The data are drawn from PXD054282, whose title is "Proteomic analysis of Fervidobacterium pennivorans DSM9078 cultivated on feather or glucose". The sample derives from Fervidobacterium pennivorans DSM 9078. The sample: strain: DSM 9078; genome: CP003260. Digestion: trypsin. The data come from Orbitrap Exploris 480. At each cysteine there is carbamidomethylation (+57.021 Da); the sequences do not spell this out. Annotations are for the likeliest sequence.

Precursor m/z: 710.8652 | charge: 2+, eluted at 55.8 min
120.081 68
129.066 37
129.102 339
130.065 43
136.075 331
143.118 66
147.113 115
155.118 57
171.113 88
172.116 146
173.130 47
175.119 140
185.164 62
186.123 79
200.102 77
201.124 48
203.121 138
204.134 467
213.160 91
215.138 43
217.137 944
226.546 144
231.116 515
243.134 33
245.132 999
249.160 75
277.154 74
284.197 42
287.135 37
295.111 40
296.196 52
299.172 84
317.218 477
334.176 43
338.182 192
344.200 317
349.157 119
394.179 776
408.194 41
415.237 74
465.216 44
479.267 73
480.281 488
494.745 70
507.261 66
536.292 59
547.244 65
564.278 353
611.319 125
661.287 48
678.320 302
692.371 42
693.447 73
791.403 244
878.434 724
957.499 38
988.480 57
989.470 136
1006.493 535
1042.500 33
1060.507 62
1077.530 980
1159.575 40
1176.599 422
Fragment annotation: 245.132: b2 | 1077.530: y9 | 217.137: a2 | 878.434: y7 | 1006.493: y8 | 1176.599: y10 | 564.278: y4 | 136.075: Y immonium | 344.200: b3 | 678.320: y5 | 791.403: y6 | 338.182: y2 | 175.119: y1 | 989.470: y8-NH3 | 213.160: internal-LV | 171.113: internal-VA | 299.172: internal-VAQ | 200.102: internal-AQ | 415.237: b4 | 494.745: y8-H2O++ | 143.118: internal-VA-CO | 185.164: internal-LV-CO | 1060.507: y9-NH3 | 988.480: y8-H2O | 201.124: internal-SI | 661.287: y5-NH3 | 173.130: internal-SI-CO | 284.197: internal-LVA | 1159.575: y10-NH3 | 287.135: internal-AQS
Candidates: {"MLVAQSINPEYR": "99%"}
Mods: none; Chemical formula: C62H101N17O19S; Calculated monoisotopic mass: 1419.7180 Da; Mass error: -1.5 ppm; Explained intensity: 60%; Cleavages seen: 9 of 11; Source protein: Probable glycine dehydrogenase (decarboxylating) subunit 1 (gcvPA, H9UCE7); Measured neutral mass: 1419.716 Da; Residues the ladder does not order: M1-L2, P9-E10